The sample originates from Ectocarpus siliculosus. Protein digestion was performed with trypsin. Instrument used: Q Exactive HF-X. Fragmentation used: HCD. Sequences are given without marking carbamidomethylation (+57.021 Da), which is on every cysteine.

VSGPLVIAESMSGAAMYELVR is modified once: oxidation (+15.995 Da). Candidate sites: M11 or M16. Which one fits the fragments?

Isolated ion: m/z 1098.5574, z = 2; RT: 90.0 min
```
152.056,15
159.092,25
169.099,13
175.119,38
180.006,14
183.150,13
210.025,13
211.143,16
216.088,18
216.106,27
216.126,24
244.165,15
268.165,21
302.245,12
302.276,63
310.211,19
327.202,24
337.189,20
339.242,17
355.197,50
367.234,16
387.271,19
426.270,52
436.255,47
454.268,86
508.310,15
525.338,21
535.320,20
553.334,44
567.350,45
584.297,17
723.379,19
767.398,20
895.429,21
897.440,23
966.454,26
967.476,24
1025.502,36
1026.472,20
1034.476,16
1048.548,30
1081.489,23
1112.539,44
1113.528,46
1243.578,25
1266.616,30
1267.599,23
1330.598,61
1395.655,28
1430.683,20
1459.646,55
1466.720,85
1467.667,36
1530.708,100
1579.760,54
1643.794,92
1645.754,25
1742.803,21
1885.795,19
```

The modification is placed on M16, which gives VSGPLVIAESMSGAAM[+15.9949]YELVR. Looking at y7 at 897.440, y9 at 1025.502 and y10 at 1112.539, the match is with M16, not with M11.

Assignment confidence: 99%
Fragment assignments: b2-H2O at 169.099, y1 at 175.119, internal GPL at 268.165, internal PLV at 310.211, internal SGPL at 355.197, internal GPLV at 367.234, y3 at 387.271, a5 at 426.270, b5-H2O at 436.255, b5 at 454.268, a6 at 525.338, b6-H2O at 535.320, b6 at 553.334, y7 at 897.440, y9 at 1025.502, y10 at 1112.539, y11 at 1243.578, y12-CH4SO at 1266.616, y12 at 1330.598, y13-CH4SO at 1395.655, y13 at 1459.646, y14 at 1530.708, y15 at 1643.794